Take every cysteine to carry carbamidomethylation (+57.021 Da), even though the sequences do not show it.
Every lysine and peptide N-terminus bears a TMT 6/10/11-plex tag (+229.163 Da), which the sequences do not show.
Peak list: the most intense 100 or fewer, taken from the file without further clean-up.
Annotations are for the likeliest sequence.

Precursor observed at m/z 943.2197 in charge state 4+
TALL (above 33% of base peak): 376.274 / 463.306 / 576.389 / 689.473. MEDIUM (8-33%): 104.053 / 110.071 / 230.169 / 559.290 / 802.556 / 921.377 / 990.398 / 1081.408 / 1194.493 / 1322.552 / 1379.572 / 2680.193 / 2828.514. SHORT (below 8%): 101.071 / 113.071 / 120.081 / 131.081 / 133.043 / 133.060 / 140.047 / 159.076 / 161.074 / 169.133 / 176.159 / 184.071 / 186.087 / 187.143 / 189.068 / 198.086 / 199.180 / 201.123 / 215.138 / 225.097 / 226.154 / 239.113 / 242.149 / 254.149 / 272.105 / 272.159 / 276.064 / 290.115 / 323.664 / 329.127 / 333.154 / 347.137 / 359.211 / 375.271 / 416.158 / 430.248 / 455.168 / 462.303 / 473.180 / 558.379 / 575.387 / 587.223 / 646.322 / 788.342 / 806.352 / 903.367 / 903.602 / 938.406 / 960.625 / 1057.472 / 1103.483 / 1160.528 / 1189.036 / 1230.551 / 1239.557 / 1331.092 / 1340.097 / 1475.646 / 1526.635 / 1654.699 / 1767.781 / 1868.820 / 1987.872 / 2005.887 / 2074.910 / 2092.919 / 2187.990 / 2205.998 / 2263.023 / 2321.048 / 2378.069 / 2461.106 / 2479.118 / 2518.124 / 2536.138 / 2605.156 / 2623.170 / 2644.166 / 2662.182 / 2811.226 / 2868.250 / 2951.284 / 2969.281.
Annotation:
y_1 376.274
y_2 463.306
y_3 576.389
y_4 689.473
y_5 802.556
y_6 903.602
y_7 960.625
b_1 359.211
b_2 430.248
b_3 559.290
b_4 646.322
b_5 806.352
b_6 921.377
b_7 1081.408
b_8 1194.493
b_9 1322.552
b_10 1379.572
b_11 1526.635
b_12 1654.699
b_13 1767.781
b_14 1868.820
b_15 2005.887
b_16 2092.919
b_17 2205.998
b_18 2263.023
b_19²⁺ 1160.528
b_20²⁺ 1189.036
b_21²⁺ 1239.557
b_24²⁺ 1340.097
y_3-H2O 558.379
b_5-H2O 788.342
b_6-H2O 903.367
b_15-H2O 1987.872
b_16-H2O 2074.910
b_17-H2O 2187.990
b_21-NH3 2461.106
b_21-H2O²⁺ 1230.551
b_22-NH3 2518.124
b_23-NH3 2605.156
b_24-NH3 2662.182
b_24-H2O²⁺ 1331.092
b_27-NH3 2951.284
b_27-H2O²⁺ 1475.646
int(GT-CO) 131.081
int(GT) 159.076
int(GM-CO) 161.074
int(QG) 186.087
int(LT-CO) 187.143
int(GM) 189.068
int(SL) 201.123
int(LT) 215.138
int(HS) 225.097
int(TH) 239.113
int(LQ) 242.149
int(GTL-H2O) 254.149
int(MGT-H2O) 272.105
int(GTL) 272.159
int(CD) 276.064
int(MGT) 290.115
int(QGF) 333.154
int(GMGT) 347.137
imm. Q 101.071
imm. M 104.053
imm. H 110.071
imm. F 120.081
imm. C(cam) 133.043
whole tag 230.169
Matches:
  EAESCDCLQGFQLTHSLGGGTGSGMGTLLISK: low, 55%
  EAESCDCIQGFQLTHSLGGGTGSGMGTLLISK: low, 40%
I/L variants: identical fragment masses.
Measured neutral mass: 3768.850 Da

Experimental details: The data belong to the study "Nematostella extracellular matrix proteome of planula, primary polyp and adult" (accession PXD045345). Taxon: Nematostella vectensis. Experimental condition: material: decellularized mesoglea (extracellular matrix). The digestion used trypsin. Instrument for these spectra: Q Exactive.